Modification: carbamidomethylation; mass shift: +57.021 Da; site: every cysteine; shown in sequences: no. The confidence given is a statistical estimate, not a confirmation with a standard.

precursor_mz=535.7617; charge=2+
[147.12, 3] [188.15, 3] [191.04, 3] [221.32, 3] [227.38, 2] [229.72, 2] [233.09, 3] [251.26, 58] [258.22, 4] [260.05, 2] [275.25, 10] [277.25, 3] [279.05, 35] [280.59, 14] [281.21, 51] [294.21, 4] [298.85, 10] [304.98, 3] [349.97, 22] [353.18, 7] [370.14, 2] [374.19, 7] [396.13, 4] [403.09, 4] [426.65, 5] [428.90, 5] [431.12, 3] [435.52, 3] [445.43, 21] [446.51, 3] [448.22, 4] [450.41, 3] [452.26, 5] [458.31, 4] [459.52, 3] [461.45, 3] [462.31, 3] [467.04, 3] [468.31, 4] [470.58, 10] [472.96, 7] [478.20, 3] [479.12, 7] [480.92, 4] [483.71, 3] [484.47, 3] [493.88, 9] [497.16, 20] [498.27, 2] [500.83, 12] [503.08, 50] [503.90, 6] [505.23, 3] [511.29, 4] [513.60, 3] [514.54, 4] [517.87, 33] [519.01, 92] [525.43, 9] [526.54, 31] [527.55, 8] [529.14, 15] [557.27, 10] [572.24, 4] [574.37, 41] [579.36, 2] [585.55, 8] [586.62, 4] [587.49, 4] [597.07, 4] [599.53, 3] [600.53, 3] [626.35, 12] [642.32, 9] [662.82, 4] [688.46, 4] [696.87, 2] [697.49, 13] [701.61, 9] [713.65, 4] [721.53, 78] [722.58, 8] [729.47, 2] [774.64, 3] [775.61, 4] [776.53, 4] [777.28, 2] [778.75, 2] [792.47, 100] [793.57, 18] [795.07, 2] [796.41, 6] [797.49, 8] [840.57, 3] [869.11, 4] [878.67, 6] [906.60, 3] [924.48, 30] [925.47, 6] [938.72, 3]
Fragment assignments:
  147.12 y1 +K
  275.25 y2 +Q
  374.19 y3 +V
  445.43 y4 +A
  574.37 y5 +E
  721.53 y6 +F
  792.47 y7 +A
  279.05 b2 +DY
  349.97 b3 +A
  497.16 b4 +F
  626.35 b5 +E
  697.49 b6 +A
  796.41 b7 +V
  924.48 b8 +Q
  258.22 y2-NH3
  557.27 y5-NH3
  251.26 a2
  526.54 p-H2O(2+)
  446.51 y4 iso1
  498.27 b4 iso1
  722.58 y6 iso1
  793.57 y7 iso1
  925.47 b8 iso1
Assignment: DYAFEAVQK, high, 99%
PTMs: none | Theoretical neutral mass: 1069.5080 Da | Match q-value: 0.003 | Neutral mass: 1069.509 Da

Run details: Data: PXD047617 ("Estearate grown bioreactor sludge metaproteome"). Sample conditions: organism: bioreactor sludge metagenome; material: anaerobic bioreactor sludge; extract: SDS-PAGE gel fraction, trypsin digest; method: nanoLC-MS/MS, LTQ-Orbitrap. Digestion was done with trypsin. Which fragmentation method? CID. MS2 resolution: low (0.5 m/z tolerance).